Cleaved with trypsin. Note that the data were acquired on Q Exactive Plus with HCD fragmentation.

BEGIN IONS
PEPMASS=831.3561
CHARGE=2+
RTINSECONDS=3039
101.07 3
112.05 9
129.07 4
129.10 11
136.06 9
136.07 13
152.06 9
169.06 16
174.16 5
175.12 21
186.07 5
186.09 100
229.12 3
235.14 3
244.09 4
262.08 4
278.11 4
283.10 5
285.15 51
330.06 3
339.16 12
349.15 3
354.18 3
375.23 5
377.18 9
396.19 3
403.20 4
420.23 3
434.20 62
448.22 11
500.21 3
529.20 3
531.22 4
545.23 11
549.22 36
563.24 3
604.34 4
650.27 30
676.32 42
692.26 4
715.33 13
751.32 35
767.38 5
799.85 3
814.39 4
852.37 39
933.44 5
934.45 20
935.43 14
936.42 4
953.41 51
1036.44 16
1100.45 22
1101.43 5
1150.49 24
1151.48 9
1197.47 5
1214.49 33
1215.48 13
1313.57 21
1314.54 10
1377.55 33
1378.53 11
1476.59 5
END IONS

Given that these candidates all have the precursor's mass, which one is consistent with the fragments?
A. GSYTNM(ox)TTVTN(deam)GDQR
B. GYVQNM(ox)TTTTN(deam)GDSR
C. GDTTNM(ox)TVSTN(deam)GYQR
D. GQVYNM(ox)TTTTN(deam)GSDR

D (GQVYNM(ox)TTTTN(deam)GSDR).

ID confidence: 0.99
Annotation:
101.07 Q immonium
136.07 Y immonium
169.06 b2-NH3
175.12 y1
186.09 b2
262.08 internal-NM(ox)
278.11 internal-YN
285.15 b3
377.18 y3
420.23 a4
434.20 y4
448.22 b4
531.22 y5-H2O
545.23 b5-NH3
549.22 y5
650.27 y6
692.26 b6-NH3
751.32 y7
852.37 y8
953.41 y9
1036.44 y10-CH4SO
1100.45 y10
1150.49 y11-CH4SO
1197.47 y11-NH3
1214.49 y11
1377.55 y12